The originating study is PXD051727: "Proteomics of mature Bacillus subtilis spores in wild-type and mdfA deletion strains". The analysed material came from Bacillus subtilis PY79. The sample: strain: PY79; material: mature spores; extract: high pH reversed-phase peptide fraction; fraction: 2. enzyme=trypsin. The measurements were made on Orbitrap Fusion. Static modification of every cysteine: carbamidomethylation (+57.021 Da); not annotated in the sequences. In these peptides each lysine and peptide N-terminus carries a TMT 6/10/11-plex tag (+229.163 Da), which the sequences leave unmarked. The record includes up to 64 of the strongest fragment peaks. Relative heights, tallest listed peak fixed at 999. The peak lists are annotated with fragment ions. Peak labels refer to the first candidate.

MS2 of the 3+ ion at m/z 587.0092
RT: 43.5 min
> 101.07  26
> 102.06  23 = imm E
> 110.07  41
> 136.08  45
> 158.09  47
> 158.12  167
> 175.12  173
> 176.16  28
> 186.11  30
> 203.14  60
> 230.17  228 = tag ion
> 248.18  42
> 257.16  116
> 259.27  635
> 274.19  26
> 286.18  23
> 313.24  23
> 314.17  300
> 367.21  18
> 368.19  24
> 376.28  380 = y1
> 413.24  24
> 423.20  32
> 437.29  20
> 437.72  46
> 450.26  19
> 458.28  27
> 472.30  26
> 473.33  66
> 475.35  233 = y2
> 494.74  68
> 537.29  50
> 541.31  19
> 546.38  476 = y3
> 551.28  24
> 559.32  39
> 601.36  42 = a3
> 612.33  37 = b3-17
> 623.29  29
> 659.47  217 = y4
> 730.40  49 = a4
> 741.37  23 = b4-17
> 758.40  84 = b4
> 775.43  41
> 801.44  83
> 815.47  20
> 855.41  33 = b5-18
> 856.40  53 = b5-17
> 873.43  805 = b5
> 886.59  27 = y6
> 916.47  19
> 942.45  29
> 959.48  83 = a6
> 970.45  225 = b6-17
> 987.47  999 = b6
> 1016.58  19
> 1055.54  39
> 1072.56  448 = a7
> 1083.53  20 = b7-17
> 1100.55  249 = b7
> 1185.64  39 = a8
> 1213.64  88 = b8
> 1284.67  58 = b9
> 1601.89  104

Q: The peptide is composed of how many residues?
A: Number of residues: 11.

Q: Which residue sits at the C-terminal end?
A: The residue is lysine (K).

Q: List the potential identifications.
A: {"RNEEDNIIAVK": "very strong"}

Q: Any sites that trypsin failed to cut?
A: The enzyme failed to cut after R1, giving a count of 1.

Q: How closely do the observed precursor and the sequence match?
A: The calculated m/z comes out at 587.0087, for an error of +0.9 ppm.